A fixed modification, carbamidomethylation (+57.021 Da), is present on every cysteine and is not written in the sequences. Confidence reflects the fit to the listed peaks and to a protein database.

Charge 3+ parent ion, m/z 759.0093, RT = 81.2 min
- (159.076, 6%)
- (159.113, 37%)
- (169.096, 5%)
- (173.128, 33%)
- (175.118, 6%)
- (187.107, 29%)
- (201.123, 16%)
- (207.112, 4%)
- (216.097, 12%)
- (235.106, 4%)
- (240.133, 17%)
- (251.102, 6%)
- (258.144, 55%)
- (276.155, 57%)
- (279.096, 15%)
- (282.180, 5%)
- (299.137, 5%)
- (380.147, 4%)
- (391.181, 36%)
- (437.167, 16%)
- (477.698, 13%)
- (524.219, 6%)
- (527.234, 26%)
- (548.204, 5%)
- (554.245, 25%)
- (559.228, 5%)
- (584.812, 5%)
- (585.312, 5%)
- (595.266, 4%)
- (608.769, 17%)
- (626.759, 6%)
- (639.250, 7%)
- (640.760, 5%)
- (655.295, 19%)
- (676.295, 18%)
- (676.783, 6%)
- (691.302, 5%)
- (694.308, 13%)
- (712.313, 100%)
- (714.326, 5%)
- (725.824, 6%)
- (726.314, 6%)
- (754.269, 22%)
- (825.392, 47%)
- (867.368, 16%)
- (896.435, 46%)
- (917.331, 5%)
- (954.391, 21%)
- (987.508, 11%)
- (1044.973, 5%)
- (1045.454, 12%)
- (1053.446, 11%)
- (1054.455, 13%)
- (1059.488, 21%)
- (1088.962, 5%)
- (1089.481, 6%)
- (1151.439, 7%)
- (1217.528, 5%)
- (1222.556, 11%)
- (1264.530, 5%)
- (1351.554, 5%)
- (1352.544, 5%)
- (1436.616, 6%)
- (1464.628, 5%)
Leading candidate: VSLDDDRHDYYAIGTYDEK
Confidence: likely
Lower-ranked matches: VSLDDDRHDYYALGTYDEK, unlikely
Mass alone cannot separate the I and L versions.
Observed mass: 2274.006 Da
Peaks accounted for (top candidate):
int(GT): 159.076
a2: 159.113
b2-H2O: 169.096
int(SL-CO): 173.128
b2: 187.107
int(SL): 201.123
int(YA-CO): 207.112
int(YA): 235.106
int(DY-CO): 251.102
y2-H2O: 258.144
y2: 276.155
int(DY): 279.096
b3-H2O: 282.180
int(TYD): 380.147
y3: 391.181
int(GTYD): 437.167
int(DDRH): 524.219
b9 2+: 527.234
y4: 554.245
b10 2+: 608.769
y5: 655.295
y6-H2O: 694.308
y6: 712.313
b12 2+: 725.824
y7: 825.392
y8: 896.435
y17 2+: 1044.973
b9: 1053.446
b9 isotope: 1054.455
y9: 1059.488
y10: 1222.556

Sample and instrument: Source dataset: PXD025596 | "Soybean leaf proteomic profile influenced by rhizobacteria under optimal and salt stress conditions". Sample organism: Glycine max. Leaf protein extracted with a plant total protein kit after methanol/acetone washes, tryptic digestion, shotgun LC-MS/MS on Orbitrap, Mascot search against soybean RefSeq. Recorded for this sample: material: leaf; setting: growth chamber, vermiculite; time: 28 days after planting. Proteins were cut into peptides with trypsin. The instrument was Q Exactive HF.